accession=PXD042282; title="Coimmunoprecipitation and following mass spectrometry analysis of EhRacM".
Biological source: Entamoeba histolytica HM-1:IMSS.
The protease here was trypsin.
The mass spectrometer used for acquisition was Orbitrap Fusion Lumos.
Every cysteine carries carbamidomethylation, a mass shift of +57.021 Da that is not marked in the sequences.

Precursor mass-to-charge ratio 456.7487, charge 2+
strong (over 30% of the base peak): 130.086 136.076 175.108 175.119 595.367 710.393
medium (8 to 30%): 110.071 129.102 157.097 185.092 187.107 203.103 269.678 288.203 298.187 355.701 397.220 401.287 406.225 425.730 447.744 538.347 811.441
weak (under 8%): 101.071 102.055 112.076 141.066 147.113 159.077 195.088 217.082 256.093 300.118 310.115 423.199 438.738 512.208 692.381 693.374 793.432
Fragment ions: y1 175.12, y2 288.20, y3 401.29, y4 538.35, y4++ 269.68, y5 595.37, y5++ 298.19, y6 710.39, y6++ 355.70, y7 811.44, y7++ 406.23, b2 203.10, b5 512.21, y6-H2O 692.38, y6-NH3 693.37, y7-H2O 793.43, y7-H2O++ 397.22, b2-H2O 185.09, b3-H2O 300.12, a2 175.11, p-H2O++ 447.74, GH internal 195.09, TD internal 217.08, DGH internal 310.12, DGHL internal 423.20, imm. H 110.07
Proposed sequence: TTDGHLIR
Confidence in the match: 99%
Other candidates: nothing close
Elemental formula: C38H65N13O13 | Precursor mass error: +0.4 ppm | Share of listed intensity explained: 74% | Backbone bonds with an ion: 7 of 7 | Neutral mass: 911.483 Da